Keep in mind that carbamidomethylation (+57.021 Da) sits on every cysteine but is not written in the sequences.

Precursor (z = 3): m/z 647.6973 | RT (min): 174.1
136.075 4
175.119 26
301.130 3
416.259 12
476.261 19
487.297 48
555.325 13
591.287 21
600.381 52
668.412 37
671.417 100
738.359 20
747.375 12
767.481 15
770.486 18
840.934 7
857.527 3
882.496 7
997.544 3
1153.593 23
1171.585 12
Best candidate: GREVLLVDDSSVALAQLR (very high)
Mods: none; Formula: C83H145N25O28; Calculated monoisotopic mass: 1940.0691 Da; Intensity explained: 81%; Bond coverage: 12 of 17; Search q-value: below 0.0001; Source protein: CheV-like chemotaxis protein (PP_2128, Q88L09); Residues: 178-195; Protein's organism: Pseudomonas putida; Order taken from the database: G1-L5, Q16-L17
Explained peaks:
671.417,y6
600.381,y5
487.297,y4
668.412,b6
175.119,y1
1153.593,b11-18
770.486,y7
767.481,b7
555.325,b5
1171.585,b11
416.259,y3
882.496,b8
857.527,y8
997.544,b9

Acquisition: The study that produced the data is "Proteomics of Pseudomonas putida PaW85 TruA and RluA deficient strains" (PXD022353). Material from Pseudomonas putida KT2440 was analysed. Experimental condition: strain: PaW85 (KT2440 isogenic); material: whole cells; genotype: truA deletion; medium: M9 glucose + casamino acids; time: mid-log phase. Protein digestion was performed with trypsin. Spectrometer: LTQ Orbitrap XL.